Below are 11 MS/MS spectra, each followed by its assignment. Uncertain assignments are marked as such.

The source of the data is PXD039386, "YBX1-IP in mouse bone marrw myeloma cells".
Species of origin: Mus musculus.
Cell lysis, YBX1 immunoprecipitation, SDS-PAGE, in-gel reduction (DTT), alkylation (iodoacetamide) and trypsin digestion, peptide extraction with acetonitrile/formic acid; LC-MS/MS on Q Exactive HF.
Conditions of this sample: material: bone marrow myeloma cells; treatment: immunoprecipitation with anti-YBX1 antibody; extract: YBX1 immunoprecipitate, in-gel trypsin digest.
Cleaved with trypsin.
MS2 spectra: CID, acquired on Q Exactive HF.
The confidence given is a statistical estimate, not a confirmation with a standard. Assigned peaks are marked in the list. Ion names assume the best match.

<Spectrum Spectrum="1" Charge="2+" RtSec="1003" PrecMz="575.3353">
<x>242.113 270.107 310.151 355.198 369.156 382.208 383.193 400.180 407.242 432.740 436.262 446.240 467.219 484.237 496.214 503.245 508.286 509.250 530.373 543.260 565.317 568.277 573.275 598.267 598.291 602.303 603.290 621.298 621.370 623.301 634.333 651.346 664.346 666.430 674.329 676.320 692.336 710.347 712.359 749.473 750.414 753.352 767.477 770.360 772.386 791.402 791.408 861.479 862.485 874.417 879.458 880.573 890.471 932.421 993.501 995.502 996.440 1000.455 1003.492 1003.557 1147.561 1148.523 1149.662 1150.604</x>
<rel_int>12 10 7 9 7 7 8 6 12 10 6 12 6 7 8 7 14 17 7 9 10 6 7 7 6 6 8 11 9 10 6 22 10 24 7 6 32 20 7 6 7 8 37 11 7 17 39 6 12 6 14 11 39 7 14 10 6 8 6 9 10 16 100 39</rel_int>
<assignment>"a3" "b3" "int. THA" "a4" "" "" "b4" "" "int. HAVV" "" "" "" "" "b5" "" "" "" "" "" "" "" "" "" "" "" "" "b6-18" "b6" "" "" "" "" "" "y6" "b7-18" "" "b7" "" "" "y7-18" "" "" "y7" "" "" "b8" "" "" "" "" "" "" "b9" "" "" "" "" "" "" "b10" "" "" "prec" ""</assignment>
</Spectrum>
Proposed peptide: GT[Dehydrated]EITHAVVIK (70%) / GTE[Dehydrated]ITHAVVIK (20%)

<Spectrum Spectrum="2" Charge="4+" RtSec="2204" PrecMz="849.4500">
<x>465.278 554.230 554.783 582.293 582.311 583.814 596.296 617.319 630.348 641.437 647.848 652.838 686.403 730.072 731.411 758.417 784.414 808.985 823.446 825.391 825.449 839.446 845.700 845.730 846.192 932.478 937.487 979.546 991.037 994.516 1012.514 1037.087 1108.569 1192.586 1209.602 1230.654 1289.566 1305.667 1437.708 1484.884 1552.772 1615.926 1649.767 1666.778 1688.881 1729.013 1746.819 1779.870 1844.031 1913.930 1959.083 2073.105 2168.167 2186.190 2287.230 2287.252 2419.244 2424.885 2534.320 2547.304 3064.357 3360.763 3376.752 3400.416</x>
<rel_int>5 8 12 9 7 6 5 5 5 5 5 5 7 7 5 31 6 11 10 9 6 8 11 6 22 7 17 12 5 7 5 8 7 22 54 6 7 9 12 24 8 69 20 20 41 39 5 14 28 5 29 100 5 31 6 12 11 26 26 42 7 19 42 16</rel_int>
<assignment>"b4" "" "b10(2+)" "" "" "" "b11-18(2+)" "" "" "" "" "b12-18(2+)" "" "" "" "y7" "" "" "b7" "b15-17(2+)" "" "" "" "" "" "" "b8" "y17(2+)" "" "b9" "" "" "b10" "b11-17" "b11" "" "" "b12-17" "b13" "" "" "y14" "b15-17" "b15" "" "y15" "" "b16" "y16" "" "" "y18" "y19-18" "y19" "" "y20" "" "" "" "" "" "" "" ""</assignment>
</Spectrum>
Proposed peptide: IITHPNFNGNTLDNDIM[Oxidation]LIKLRSPATLNSR (35%)

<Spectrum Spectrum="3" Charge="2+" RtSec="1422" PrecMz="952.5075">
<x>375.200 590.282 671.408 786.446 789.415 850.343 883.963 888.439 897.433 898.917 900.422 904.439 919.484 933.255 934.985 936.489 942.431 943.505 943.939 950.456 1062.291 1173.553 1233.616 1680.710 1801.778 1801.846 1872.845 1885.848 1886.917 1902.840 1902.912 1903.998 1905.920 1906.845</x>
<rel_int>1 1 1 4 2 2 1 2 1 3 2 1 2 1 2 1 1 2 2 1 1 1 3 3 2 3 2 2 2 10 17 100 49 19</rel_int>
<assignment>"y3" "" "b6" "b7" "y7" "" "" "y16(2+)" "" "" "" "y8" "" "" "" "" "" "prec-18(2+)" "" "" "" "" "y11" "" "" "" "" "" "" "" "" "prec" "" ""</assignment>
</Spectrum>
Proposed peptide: KTTLQVDTLN[Deamidated]TELAAER (75%)

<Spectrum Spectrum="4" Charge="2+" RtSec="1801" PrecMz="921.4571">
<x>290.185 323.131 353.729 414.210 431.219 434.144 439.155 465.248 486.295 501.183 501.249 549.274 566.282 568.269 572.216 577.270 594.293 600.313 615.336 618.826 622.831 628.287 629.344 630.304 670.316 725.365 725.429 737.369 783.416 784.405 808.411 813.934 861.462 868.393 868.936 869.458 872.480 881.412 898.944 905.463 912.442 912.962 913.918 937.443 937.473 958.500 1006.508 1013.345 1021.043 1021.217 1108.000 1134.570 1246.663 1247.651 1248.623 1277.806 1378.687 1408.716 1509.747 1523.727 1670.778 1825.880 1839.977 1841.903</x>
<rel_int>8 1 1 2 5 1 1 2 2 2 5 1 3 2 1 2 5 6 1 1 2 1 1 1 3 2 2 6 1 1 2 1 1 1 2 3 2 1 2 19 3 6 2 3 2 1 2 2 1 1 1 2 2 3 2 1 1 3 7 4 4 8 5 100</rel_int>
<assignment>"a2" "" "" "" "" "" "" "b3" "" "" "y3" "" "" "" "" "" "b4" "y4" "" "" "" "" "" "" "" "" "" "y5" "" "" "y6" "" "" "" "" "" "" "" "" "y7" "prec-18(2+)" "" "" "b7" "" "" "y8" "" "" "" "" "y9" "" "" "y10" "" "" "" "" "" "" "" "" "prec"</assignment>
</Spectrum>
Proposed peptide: [Carbamidomethyl]-FLFENQTPAHVYYR (70%)

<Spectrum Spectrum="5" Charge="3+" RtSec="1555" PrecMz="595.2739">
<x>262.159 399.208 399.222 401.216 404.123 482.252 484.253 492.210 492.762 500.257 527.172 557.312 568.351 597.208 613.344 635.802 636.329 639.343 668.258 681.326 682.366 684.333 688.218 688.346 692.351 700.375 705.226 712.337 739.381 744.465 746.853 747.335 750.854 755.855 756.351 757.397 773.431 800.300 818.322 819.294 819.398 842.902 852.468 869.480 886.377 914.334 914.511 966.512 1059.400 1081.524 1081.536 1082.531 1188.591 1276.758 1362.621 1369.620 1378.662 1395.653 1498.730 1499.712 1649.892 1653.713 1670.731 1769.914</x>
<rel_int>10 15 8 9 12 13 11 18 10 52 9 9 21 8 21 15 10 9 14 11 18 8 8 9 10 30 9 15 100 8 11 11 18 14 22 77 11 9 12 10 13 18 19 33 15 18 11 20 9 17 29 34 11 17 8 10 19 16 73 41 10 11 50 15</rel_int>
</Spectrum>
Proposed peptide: none found

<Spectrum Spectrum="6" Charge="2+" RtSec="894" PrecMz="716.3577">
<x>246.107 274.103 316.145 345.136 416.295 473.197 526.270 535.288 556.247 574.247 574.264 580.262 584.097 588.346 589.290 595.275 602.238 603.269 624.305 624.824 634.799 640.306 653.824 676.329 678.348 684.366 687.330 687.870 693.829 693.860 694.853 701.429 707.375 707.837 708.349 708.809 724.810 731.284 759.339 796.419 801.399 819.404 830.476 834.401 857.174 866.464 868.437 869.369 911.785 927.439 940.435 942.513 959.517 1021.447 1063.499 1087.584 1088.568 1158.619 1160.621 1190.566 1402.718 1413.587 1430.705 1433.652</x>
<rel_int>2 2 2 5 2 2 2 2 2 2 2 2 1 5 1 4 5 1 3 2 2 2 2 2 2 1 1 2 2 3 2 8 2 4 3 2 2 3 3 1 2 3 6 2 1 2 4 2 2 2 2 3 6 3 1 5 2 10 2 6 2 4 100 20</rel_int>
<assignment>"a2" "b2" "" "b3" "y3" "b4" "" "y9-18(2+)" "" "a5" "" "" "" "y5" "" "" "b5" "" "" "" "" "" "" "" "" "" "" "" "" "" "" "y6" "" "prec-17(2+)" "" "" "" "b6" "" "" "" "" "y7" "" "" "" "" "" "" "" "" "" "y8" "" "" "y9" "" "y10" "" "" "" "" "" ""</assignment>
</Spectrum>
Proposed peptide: [Carbamidomethyl]-SEAQEEIGDLKR (55%) / SE[Carbamidomethyl]AQEEIGDLKR (15%)

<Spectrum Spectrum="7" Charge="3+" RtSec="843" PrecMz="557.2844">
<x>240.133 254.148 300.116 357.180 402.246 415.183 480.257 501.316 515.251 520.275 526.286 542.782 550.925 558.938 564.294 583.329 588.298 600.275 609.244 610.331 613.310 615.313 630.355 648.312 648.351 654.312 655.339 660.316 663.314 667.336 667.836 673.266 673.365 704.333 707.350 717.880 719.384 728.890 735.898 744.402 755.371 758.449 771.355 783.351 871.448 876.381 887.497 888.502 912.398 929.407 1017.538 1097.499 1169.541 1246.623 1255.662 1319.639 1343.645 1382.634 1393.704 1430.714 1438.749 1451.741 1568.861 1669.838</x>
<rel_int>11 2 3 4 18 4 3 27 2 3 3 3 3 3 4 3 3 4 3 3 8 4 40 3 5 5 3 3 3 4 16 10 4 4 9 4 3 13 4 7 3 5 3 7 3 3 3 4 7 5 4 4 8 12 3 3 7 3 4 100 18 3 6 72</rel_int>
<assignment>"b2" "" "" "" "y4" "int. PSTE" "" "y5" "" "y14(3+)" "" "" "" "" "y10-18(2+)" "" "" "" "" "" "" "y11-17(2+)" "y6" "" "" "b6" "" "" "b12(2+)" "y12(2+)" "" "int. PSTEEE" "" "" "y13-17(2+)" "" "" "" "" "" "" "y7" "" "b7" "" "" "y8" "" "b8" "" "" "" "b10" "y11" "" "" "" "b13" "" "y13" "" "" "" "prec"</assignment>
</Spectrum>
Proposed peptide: [Glu->pyro-Glu]-EKPSTEEEKEVGGLR (70%)

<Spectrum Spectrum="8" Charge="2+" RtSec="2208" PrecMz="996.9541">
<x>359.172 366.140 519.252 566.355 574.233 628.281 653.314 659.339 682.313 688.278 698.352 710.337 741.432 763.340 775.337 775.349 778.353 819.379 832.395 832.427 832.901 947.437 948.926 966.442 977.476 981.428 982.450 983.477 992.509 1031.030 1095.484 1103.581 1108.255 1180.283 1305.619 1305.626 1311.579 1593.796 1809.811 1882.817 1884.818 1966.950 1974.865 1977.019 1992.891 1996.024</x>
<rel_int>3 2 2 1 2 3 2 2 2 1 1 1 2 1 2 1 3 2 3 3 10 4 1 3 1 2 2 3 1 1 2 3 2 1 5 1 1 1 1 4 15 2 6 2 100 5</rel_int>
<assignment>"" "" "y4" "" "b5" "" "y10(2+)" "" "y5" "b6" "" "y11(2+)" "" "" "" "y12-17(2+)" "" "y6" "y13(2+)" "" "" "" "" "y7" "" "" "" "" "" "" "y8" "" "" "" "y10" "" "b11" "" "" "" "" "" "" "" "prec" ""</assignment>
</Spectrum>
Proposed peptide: C[Pyro-carbamidomethyl]SVPFNPIEFHYENTR (40%)

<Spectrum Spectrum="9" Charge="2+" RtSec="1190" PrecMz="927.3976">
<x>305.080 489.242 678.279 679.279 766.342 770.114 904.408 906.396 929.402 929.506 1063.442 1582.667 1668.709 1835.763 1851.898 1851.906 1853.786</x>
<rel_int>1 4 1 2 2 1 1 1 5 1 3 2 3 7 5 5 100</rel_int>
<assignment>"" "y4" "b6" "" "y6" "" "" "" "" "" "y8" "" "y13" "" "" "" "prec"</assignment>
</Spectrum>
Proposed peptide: [Carbamidomethyl]-GASFEELC[Carbamidomethyl]HNYAQDR (35%)

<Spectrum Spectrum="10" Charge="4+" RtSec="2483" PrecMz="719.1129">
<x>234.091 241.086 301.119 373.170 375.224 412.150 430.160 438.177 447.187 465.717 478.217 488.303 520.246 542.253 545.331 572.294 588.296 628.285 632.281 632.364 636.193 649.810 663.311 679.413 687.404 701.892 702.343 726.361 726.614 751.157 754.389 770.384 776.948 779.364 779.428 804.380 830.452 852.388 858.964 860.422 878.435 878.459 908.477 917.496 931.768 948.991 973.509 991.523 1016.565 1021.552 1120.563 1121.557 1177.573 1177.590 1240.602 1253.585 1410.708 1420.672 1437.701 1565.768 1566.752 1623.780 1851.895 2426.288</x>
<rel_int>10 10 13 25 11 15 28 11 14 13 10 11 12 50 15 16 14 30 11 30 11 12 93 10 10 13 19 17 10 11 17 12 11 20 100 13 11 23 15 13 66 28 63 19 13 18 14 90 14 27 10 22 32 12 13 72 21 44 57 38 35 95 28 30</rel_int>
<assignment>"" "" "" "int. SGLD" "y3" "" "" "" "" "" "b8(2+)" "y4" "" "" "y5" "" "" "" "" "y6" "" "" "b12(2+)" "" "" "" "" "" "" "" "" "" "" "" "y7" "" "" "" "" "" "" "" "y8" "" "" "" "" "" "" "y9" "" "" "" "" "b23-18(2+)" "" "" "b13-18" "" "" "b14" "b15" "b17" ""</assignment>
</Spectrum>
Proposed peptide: SISHYHETLGEALQGVELEFSGLDIK selected as M+1 (90%)
Modified residues: none; Molecular formula: C128H198N32O43; Theoretical neutral mass: 2871.4291 Da; Cleavages seen: 11 of 25; Order taken from the database: S1-T8, L9-A12, L13-Q14, V16-E17, D24-K26

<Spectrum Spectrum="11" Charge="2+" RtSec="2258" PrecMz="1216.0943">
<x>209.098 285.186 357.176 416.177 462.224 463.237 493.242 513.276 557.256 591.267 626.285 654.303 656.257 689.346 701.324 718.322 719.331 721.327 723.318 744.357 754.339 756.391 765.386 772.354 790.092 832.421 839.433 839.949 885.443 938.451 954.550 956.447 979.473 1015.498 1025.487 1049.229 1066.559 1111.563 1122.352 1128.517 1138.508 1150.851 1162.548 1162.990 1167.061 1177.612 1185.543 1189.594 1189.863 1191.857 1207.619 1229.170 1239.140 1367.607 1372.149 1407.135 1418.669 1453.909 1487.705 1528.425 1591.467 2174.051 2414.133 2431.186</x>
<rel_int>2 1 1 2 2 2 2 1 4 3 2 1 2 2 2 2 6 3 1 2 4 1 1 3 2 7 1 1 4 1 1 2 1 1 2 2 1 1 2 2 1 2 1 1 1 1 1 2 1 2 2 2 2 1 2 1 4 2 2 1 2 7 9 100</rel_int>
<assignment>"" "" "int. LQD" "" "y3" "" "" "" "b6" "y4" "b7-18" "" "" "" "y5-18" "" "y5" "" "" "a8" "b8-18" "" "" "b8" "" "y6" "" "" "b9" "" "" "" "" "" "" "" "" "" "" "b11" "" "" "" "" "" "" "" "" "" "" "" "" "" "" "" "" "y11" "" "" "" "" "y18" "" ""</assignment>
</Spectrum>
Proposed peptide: DAAGLESQLQDTQELLQEE[Carbamidomethyl]TR (65%) / DAAGLESQLQDTQELLQE[Carbamidomethyl]ETR (5%)